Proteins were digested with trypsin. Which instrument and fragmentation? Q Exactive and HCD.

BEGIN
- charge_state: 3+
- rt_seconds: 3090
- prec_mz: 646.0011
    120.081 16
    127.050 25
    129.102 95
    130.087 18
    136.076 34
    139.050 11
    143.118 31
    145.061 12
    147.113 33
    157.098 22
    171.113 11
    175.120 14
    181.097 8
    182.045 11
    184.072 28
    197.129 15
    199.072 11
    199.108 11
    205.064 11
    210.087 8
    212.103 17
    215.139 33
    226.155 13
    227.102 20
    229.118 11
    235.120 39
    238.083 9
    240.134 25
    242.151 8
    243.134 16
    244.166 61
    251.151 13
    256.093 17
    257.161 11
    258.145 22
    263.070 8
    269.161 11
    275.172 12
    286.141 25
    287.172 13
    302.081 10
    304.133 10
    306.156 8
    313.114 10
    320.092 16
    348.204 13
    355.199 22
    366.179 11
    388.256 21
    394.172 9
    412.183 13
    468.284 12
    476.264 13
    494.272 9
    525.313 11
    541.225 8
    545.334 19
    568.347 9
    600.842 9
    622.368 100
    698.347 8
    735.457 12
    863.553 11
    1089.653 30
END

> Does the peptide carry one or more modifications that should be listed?
Yes, the following: oxidation on M3.

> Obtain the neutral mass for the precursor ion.
Subtract 1.00728 from the m/z and multiply the result by 3: 1934.981 Da.

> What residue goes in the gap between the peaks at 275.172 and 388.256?
The interval measures 113.084 and matches leucine or isoleucine (L/I), residue mass 113.084.

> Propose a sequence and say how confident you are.
GDM[+15.9949]GVEIEPEKIPHLQK
Est. probability: 99%

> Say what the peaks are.
129.102 -> y1-H2O, 130.087 -> y1-NH3, 145.061 -> a2, 147.113 -> y1, 256.093 -> b3-CH4SO, 257.161 -> y2-H2O, 258.145 -> y2-NH3, 275.172 -> y2, 286.141 -> internal GVE, 302.081 -> b3-H2O, 304.133 -> internal M[+15.9949]GV, 313.114 -> b4-CH4SO, 320.092 -> b3, 348.204 -> internal IPH, 355.199 -> internal PEK, 388.256 -> y3, 412.183 -> b5-CH4SO, 468.284 -> internal PEKI, 476.264 -> internal PHLQ, 525.313 -> y4, 541.225 -> b6-CH4SO, 545.334 -> y9^2, 600.842 -> y10-H2O^2, 622.368 -> y5, 735.457 -> y6, 863.553 -> y7, 1089.653 -> y9

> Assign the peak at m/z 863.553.
Peak m/z 863.553 -> y7: the last 7 residues (KIPHLQK), charge 1+.

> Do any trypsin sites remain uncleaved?
Yes: after K11 (1 in all).

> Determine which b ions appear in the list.
b3.

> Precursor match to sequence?
With a calculated m/z of 645.9997, the error comes to +2.2 ppm.